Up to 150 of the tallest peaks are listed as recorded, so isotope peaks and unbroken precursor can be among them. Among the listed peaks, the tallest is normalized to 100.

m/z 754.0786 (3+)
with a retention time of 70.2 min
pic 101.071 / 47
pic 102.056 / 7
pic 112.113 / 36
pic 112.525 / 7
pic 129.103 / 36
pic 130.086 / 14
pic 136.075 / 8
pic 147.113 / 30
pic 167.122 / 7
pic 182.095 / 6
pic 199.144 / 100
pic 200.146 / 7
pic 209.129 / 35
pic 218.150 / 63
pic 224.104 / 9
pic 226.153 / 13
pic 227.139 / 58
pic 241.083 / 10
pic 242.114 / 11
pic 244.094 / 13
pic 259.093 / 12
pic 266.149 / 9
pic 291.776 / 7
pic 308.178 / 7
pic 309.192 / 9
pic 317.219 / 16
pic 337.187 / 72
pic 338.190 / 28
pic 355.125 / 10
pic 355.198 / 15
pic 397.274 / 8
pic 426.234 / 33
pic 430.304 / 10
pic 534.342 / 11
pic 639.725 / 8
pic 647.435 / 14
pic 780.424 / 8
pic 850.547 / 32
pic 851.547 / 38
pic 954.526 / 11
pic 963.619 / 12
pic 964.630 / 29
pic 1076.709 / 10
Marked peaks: 101.071 [imm. Q], 102.056 [imm. E], 112.113 [a1], 129.103 [y1-H2O], 130.086 [y1-NH3], 147.113 [y1], 199.144 [a2], 200.146 [a2 13C], 209.129 [b2-H2O], 218.150 [y2], 227.139 [b2], 241.083 [int. EE-H2O], 244.094 [int. DQ], 259.093 [int. EE], 317.219 [y3], 337.187 [b3-H2O], 338.190 [b3-H2O 13C], 355.198 [b3], 397.274 [y7 2+], 426.234 [b4], 430.304 [y4], 850.547 [y8], 963.619 [y9], 1076.709 [y10]
Interpretation: (+26)-ISQAEEEDQQLLGHLLLVAK
Reliability: 0.90
PTMs: an acetaldehyde adduct on the N-terminus
Monoisotopic mass: 2259.2111 Da
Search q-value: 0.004
Observed mass: 2259.214 Da

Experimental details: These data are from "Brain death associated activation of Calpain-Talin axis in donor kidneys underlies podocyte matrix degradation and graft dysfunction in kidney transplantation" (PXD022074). The biological source of the sample is Homo sapiens. The digestion used trypsin. The mass spectrometer used for acquisition was Q Exactive HF.